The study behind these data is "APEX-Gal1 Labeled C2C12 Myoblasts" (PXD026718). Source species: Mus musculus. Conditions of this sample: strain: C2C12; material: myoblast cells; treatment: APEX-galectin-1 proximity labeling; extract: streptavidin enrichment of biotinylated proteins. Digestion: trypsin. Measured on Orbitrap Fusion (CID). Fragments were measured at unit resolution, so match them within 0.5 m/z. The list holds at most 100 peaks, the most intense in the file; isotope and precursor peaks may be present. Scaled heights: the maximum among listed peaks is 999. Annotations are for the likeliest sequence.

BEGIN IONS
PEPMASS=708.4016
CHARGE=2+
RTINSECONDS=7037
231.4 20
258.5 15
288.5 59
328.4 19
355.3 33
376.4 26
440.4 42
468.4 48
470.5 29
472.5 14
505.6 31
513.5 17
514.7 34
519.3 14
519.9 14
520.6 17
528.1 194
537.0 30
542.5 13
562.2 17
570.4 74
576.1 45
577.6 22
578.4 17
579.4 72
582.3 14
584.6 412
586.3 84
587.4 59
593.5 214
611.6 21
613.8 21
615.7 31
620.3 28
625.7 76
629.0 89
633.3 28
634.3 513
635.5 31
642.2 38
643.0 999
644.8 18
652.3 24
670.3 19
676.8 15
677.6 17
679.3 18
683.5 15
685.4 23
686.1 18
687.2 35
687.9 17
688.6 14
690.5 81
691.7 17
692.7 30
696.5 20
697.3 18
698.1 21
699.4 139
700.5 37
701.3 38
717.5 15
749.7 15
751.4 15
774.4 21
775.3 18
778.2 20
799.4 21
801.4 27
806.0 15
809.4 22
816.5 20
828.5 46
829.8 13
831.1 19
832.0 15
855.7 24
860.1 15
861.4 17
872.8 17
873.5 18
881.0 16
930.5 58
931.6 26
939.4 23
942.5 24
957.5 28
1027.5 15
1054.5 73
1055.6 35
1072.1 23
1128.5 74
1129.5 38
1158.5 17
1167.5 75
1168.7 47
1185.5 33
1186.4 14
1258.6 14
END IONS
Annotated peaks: 231.4 is y2; 930.5 is y6; 957.5 is b6; 1185.5 is b8; 593.5 is b8^2; 643.0 is b9^2; 939.4 is b6-18; 1054.5 is b7-18; 1167.5 is b8-18; 584.6 is b8-18^2; 528.1 is b7-18^2 or b7-17^2; 699.4 is precursor-18^2; 931.6 is y6 M+1; 1186.4 is b8 M+1
Sequences that fit:
1. EQDINK[+229.1629]DLVI: 95%
Modifications: a TMT 6/10/11-plex tag on K6
Elemental formula: C59[13C]4H107N14[15N]O21
Monoisotopic mass: 1414.7870 Da
Explained intensity: 44%
Backbone bonds with an ion: 4 of 9
Protein match: SPARC (Sparc, P07214)
Protein positions: 293-302
Organism: Mus musculus
Neutral mass: 1414.789 Da